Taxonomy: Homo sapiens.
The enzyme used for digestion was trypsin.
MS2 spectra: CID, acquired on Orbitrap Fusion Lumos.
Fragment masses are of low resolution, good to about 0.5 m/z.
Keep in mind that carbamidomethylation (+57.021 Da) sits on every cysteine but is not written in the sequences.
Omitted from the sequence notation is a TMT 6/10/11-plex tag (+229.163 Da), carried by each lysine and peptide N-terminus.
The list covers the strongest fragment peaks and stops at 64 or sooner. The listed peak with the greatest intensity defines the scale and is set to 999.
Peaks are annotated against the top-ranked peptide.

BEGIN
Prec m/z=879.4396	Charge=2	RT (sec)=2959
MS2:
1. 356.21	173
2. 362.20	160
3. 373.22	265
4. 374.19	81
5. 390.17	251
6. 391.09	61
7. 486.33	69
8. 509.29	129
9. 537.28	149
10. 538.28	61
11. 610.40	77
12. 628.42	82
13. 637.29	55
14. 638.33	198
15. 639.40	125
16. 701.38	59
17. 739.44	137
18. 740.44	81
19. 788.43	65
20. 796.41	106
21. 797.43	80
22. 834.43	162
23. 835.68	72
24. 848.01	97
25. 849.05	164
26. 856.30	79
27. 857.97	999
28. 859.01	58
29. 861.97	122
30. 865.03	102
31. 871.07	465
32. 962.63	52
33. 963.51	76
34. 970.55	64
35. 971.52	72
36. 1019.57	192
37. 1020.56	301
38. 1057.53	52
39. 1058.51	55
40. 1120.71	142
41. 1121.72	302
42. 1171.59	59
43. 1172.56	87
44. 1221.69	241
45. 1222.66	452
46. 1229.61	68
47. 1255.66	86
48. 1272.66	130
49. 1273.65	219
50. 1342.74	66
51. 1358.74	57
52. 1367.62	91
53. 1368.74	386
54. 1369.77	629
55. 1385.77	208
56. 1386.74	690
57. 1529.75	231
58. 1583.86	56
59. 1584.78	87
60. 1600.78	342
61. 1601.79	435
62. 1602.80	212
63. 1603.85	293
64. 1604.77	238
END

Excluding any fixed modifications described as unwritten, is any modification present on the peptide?
No, there is none to report.

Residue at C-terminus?
Arginine (R)

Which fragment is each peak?
356.21 is y3-NH3 | 362.20 is a1 | 373.22 is y3 | 374.19 is y3 iso1 | 390.17 is b1 | 391.09 is b1 iso1 | 486.33 is y4 | 509.29 is a2 | 537.28 is b2 | 538.28 is b2 iso1 | 610.40 is a3 | 638.33 is b3 | 701.38 is y6 | 739.44 is b4 | 740.44 is b4 iso1 | 788.43 is y7 | 796.41 is b5 | 962.63 is y9 | 970.55 is b7 | 1019.57 is y10 | 1057.53 is b8 | 1120.71 is y11 | 1171.59 is b9 | 1221.69 is y12 | 1255.66 is b10-NH3 | 1272.66 is b10 | 1367.62 is b11-H2O | 1368.74 is y13 | 1385.77 is b11 | 1583.86 is b13

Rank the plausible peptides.
CFTTGSSSNTIPTR (0.99)